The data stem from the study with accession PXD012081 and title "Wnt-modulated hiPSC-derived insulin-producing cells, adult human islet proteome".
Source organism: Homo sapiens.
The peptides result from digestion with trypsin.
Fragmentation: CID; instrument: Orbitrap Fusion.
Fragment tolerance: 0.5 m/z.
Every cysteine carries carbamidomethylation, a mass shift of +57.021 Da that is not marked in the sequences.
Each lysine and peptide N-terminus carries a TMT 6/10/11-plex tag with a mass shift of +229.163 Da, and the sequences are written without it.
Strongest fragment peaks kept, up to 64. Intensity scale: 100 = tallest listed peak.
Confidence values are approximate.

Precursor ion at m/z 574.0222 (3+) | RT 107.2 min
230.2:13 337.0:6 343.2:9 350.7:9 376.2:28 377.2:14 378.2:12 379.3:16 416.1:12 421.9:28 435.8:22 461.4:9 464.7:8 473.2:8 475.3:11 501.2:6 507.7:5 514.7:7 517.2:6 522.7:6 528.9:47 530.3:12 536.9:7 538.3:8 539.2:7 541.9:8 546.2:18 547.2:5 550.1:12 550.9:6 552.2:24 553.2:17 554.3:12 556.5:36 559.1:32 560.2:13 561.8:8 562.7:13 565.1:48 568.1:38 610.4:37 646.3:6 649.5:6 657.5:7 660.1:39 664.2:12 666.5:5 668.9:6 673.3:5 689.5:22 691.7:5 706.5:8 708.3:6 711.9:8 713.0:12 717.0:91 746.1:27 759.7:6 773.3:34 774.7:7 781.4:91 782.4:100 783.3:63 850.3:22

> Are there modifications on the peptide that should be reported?
None.

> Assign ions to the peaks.
343.2: b1, 350.7: b2 2+, 379.3: b3 2+, 435.8: b4 2+, 464.7: b5 2+, 501.2: y4, 528.9: b6 2+, 568.1: precursor-H2O 3+, 610.4: b7 2+, 660.1: b8 2+, 664.2: y5, 689.5: y10 2+, 717.0: b9 2+, 773.3: b10 2+, 850.3: y7

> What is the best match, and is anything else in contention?
LKGIGEYVNIR, probability 99%